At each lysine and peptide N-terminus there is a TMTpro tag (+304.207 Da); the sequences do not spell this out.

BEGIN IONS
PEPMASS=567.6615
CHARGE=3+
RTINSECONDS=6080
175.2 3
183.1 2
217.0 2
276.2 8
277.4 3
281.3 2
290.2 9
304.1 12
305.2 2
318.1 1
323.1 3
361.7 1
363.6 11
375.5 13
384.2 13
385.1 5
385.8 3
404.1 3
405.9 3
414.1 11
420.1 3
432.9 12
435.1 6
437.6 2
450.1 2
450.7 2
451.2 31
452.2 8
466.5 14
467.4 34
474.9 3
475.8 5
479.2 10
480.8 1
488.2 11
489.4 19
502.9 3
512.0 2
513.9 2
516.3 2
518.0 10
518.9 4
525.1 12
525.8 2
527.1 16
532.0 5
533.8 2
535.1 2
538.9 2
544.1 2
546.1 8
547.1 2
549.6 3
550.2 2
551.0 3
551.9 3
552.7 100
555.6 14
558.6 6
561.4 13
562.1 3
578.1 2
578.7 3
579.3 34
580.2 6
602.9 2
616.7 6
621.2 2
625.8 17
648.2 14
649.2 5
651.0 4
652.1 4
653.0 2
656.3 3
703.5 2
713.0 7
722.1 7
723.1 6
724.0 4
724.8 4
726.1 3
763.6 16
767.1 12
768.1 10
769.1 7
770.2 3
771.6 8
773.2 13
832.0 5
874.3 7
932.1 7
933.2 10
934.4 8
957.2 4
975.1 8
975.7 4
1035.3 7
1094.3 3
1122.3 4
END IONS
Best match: TIEPETFQK 0.99
PTMs: only the fixed ones
Formula: C65[13C]14H127N13[15N]4O23
Monoisotopic mass: 1699.9642 Da
Precursor mass error: -0.9 ppm
Explained intensity: 39%
Neutral mass: 1699.963 Da
Labelled peaks: 290.2 y2(2+), 363.6 y3(2+), 414.1 y4(2+), 451.2 y1, 452.2 y1 M+1, 479.2 y5(2+) or b6-H2O(2+), 488.2 b6(2+), 527.1 y6(2+), 552.7 b7-H2O(2+), 561.4 y2-H2O, 579.3 y2, 580.2 y2 M+1, 625.8 b8(2+), 648.2 b3 or y8(2+), 874.3 b5

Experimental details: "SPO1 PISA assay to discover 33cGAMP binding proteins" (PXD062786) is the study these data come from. Material from Bacillus phage SPO1 was analysed. The sample: material: phage-infected cell lysate; extract: soluble protein after heat treatment (PISA); multiplexed conditions: buffer control, 3′3′-cGAMP 200 µM, 3′3′-cGG 200 µM; heat gradient 48–58 °C. Protein cleavage by trypsin. Data were collected with CID fragmentation on Orbitrap Eclipse. The fragment scans are low resolution (about ±0.5 m/z).